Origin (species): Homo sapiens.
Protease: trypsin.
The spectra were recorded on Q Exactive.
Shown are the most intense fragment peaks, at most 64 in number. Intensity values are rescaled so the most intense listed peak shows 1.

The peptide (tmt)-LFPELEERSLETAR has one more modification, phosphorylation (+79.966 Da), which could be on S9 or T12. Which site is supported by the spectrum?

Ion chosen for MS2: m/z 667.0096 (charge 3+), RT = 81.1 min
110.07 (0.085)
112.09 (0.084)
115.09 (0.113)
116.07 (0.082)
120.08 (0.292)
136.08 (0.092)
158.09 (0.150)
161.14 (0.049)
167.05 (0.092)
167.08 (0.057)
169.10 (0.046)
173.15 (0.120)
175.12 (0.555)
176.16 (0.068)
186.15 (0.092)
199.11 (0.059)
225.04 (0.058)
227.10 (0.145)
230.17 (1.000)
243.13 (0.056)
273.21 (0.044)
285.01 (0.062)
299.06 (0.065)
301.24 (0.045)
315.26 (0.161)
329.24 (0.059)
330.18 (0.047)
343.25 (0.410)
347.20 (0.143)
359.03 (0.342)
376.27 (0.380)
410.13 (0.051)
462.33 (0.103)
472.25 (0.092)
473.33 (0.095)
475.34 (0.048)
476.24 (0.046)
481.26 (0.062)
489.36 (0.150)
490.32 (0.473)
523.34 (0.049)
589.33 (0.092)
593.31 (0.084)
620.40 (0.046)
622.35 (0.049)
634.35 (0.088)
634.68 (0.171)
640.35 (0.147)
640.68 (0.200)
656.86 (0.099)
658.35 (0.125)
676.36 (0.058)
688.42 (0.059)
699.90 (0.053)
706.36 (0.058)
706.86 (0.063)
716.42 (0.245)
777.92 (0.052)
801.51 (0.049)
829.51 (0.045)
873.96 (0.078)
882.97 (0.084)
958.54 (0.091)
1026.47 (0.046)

So it is S9: (tmt)-LFPELEERS(ph)LETAR. Ion evidence (y3 at 347.20, y4 at 476.24 and y5 at 589.33) fits S9, not T12.

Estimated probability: 99%
Annotation: 112.09 R-17 immonium, 120.08 F immonium, 158.09 y1-17, 175.12 y1, 199.11 internal PE-28, 227.10 internal PE, 230.17 cleaved tag, 243.13 internal EL, 315.26 a1, 330.18 y3-17, 343.25 b1, 347.20 y3, 410.13 internal S(ph)LE, 462.33 a2, 472.25 y8-98^2, 476.24 y4, 490.32 b2, 589.33 y5, 593.31 y10-98^2, 622.35 b8^2, 634.35 p-98^3, 634.68 p-98^3 13C, 656.86 b9-98^2, 658.35 y6-98, 688.42 a4, 706.36 y12-98^2, 706.86 y12-98^2 13C, 716.42 b4, 777.92 b11-98^2, 801.51 a5, 829.51 b5, 958.54 b6